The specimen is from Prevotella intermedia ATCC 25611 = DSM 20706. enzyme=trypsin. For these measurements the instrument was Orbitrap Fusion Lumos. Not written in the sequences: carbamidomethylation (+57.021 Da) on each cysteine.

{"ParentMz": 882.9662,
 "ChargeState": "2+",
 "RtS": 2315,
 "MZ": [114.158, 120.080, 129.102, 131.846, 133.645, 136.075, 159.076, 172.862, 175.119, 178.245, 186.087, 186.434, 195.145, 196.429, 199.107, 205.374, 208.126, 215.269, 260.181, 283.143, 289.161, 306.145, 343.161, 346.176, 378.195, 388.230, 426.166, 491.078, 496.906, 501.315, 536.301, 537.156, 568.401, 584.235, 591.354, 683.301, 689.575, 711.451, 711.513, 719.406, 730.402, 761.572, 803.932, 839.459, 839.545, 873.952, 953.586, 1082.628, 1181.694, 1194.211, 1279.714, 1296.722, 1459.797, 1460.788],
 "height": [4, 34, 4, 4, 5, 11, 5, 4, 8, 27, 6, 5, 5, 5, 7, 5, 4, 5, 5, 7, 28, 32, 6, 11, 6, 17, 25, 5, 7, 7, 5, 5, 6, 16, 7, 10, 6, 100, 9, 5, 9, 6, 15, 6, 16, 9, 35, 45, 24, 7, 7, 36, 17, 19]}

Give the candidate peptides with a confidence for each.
{"SAFYDVENKPLIVGGR": "very strong"}

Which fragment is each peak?
y1 = 175.119 | y3 = 289.161 | y4 = 388.230 | y5 = 501.315 | y7 = 711.451 | y8 = 839.545 | y9 = 953.586 | y10 = 1082.628 | y11 = 1181.694 | y11^2 = 591.354 | y12 = 1296.722 | y13 = 1459.797 | y13^2 = 730.402 | y14^2 = 803.932 | y15^2 = 839.459 | b2 = 159.076 | b3 = 306.145 | b5 = 584.235 | b6 = 683.301 | y12-17 = 1279.714 | precursor-18^2 = 873.952 | int VEN = 343.161 | int FYD = 426.166 | immonium F = 120.080 | immonium Y = 136.075 | y13 M+1 = 1460.788